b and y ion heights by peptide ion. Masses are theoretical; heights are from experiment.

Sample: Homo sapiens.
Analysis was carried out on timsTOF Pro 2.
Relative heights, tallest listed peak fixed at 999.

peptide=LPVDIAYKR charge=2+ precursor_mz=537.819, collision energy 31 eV
425.239(442) "b4"
466.277(551) "y3"
537.314(436) "y4"
538.324(356) "b5"
765.425(999) "y6"
864.494(861) "y7"
961.547(161) "y8"

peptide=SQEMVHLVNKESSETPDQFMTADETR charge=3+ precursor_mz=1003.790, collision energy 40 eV
520.236(999) "y4"
655.788(712) "y11²⁺"
850.401(901) "b15²⁺"
1038.504(281) "b9"
1094.005(797) "b19²⁺"
1098.488(653) "y9"
1159.525(594) "b20²⁺"
1310.568(392) "y11"
1411.616(620) "y12"

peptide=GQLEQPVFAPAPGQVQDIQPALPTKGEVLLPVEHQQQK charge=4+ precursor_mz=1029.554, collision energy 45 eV
299.171(478) "b3"
497.259(999) "y8²⁺"
556.273(599) "b5"
752.394(512) "b7"
899.462(487) "b8"
970.499(789) "b9"
993.511(678) "y8"
1056.594(609) "y19²⁺"
1138.589(122) "b11"

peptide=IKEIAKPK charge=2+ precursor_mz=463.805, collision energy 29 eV
242.186(999) "b2"
371.229(676) "b3"
372.261(228) "y3"
443.298(380) "y4"
484.313(57) "b4"
683.445(366) "b6"
685.424(500) "y6"
813.519(514) "y7"

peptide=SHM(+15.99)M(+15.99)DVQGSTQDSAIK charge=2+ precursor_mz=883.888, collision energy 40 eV
372.134(999) "b3"
634.196(766) "b5"
733.264(974) "b6"
861.323(791) "b7"
918.344(949) "b8"
1005.376(591) "b9"
1034.511(932) "y10"
1133.580(624) "y11"